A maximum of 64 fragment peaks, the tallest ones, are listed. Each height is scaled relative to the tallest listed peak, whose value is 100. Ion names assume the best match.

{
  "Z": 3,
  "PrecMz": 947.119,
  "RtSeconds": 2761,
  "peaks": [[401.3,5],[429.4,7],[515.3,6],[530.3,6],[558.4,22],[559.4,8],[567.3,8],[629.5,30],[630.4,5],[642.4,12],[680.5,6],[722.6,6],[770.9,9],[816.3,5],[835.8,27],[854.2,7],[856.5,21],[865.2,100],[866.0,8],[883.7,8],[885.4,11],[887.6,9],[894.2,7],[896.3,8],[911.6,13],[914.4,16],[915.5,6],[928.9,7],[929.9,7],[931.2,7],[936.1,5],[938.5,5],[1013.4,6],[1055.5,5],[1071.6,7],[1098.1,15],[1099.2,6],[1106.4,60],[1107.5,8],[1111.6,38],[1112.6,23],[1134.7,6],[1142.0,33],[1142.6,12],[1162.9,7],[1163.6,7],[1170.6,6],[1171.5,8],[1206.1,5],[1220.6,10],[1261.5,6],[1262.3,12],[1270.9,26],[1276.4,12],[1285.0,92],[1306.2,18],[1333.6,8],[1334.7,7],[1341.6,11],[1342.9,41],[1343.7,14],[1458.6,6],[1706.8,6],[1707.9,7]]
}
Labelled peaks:
515.3  y4
1071.6  y10
1170.6  y11 +V
1706.8  y17
854.2  y17++
1106.4  y22++
1142.0  y23++ +A
1206.1  y24++ +E
429.4  b2 +[TMT6plex]-AQ
558.4  b3 +E
629.5  b4 +A
911.6  b7 +PGQ
770.9  b14++
835.8  b15++ +E
885.4  b16++ +V
1285.0  b24++
530.3  a3
559.4  b3 M+1
630.4  b4 M+1
1707.9  y17 M+1
Interpretation: [TMT6plex]-AQEAPGQAEPPAAAEVQGAGNENEPR with a sodium ion in place of a proton (+21.982 Da); the site is not settled 40%
Neutral mass: 2838.335 Da

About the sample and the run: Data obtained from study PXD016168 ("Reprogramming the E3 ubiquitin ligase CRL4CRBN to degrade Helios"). Species sampled: Homo sapiens. Experimental condition: run type: fraction series; strain: Jurkat; material: cells; health: T-cell acute lymphoblastic leukemia cell line; time: 4 hours; tmt channels: vehicle (DMSO) x3, ALV1 1 µM, ALV2 1 µM; fraction: 13. Digestion of the proteins employed trypsin. Acquisition details: instrument Orbitrap Fusion Lumos, fragmentation CID. Fragment tolerance: 0.5 m/z.